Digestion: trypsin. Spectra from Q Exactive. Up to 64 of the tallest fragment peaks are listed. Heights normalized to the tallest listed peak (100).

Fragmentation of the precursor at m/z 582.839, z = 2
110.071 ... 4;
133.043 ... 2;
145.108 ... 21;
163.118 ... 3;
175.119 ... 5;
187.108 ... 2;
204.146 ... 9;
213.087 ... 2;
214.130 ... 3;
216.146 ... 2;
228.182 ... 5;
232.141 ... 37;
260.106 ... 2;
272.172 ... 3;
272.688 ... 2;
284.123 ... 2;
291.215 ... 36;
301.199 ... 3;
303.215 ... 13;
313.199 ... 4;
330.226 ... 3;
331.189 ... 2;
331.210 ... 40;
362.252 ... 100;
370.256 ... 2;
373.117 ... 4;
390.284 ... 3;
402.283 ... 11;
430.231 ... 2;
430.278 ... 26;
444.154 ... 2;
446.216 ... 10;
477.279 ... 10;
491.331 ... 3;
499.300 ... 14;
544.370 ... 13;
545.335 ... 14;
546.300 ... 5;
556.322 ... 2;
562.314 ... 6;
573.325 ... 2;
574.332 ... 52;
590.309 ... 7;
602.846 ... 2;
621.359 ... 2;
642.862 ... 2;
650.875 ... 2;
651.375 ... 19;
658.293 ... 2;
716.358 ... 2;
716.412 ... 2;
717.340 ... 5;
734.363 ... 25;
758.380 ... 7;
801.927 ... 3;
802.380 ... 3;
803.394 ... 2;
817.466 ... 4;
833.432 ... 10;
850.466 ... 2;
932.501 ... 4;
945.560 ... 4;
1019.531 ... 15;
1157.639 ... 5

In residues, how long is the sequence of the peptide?
The peptide has 8 residues.

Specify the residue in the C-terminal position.
Lysine, K.

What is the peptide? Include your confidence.
* (itraq4)-AVTEETVK(itraq4) 98%

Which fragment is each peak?
| m/z | ion |
|---|---|
| 145.108 | intact tag |
| 216.146 | b1+ |
| 291.215 | y1+ |
| 390.284 | y2+ |
| 491.331 | y3+ |
| 574.332 | prec-NH3++ |
| 833.432 | y6-NH3+ |
| 850.466 | y6+ |
| 932.501 | y7-NH3+ |